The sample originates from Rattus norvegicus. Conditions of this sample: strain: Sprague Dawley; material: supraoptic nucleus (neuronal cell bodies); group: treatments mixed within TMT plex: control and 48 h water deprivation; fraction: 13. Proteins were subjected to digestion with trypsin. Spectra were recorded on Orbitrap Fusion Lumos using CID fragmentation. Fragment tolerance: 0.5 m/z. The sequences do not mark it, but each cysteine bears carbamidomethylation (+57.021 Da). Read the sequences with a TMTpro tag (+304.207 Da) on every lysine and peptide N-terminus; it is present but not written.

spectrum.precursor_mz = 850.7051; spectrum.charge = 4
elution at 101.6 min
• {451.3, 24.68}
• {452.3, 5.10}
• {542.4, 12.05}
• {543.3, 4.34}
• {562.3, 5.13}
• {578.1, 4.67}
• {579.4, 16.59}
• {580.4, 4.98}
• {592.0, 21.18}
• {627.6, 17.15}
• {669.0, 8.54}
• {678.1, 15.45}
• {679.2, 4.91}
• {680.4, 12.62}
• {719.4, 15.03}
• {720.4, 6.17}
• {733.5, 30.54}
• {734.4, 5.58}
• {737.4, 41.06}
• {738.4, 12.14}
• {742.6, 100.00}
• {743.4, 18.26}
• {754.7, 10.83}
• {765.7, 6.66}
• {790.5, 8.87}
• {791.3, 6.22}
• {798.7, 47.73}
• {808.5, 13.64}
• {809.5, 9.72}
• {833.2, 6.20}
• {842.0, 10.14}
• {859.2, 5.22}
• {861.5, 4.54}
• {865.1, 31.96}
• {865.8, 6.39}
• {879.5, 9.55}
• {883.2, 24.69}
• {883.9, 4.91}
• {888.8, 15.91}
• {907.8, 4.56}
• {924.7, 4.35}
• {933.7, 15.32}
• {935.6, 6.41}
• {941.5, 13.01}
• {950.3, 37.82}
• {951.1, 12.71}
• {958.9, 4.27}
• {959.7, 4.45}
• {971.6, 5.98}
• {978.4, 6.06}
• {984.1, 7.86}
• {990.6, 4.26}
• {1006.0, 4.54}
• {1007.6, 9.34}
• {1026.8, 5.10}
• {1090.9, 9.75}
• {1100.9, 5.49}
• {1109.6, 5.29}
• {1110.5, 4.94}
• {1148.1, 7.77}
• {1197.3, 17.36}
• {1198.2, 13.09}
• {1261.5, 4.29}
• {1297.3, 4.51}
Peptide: THPEWQVATEPIATWQNVQAAGTQK [firm, 99%]
Mods: only the fixed ones; Chemical formula: C140[13C]14H237N37[15N]4O45; Error: +1.3 ppm; Matched intensity: 56%; Bond coverage: 15 of 24; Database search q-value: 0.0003; Measured neutral mass: 3398.791 Da; Residues whose order the peaks leave open: T1-Q6, P11-A13, W15-Q16, N17-V18
Labelled peaks: y1 at 451.3 | y1+i at 452.3 | b6^2 at 542.4 | y2-17 at 562.3 | y2 at 579.4 | y2+i at 580.4 | b7^2 at 592.0 | b8^2 at 627.6 | b9^2 at 678.1 | y3 at 680.4 | y4-18 at 719.4 | y4 at 737.4 | y4+i at 738.4 | b10^2 at 742.6 | y5-18 at 790.5 | y5 at 808.5 | y6-18 at 861.5 | y6 at 879.5 | b13^2 at 883.2 | b14^2 at 933.7 | y15-18^2 at 950.3 | y7-17 at 990.6 | y7 at 1007.6 | b16^2 at 1090.9 | y18^2 at 1109.6 | b18^2 at 1197.3